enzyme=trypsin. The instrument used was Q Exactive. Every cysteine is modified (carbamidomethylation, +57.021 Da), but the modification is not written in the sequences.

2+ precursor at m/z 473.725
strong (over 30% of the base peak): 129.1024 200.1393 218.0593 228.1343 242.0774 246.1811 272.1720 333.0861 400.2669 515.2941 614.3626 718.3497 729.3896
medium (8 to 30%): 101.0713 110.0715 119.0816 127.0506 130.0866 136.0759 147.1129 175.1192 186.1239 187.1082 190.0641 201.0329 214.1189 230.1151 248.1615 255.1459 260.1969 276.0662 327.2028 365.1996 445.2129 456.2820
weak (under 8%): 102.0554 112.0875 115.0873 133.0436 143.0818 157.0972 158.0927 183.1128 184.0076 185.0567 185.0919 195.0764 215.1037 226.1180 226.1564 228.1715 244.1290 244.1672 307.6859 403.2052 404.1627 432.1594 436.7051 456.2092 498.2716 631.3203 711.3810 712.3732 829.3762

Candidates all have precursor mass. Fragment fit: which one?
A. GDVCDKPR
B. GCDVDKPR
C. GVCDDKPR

It is B, GCDVDKPR. How many b and y ions match? 6 for A, 12 for B and 7 for C.

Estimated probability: 0.99
Annotation: 729.3896 y(6); 400.2669 y(3); 515.2941 y(4); 614.3626 y(5); 333.0861 b(3); 272.1720 y(2); 218.0593 b(2); 175.1192 y(1); 190.0641 a(2); 445.2129 y(7)^2+; 365.1996 y(6)^2+; 187.1082 int DV-CO; 276.0662 int CD; 255.1459 y(2)-NH3; 436.7051 y(7)-NH3^2+; 244.1290 int DK; 432.1594 b(4); 404.1627 a(4); 158.0927 y(1)-NH3; 215.1037 int DV; 307.6859 y(5)^2+; 226.1564 int KP; 498.2716 y(4)-NH3; 133.0436 Imm-C(cam); 711.3810 y(6)-H2O; 112.0875 Imm-R-NH3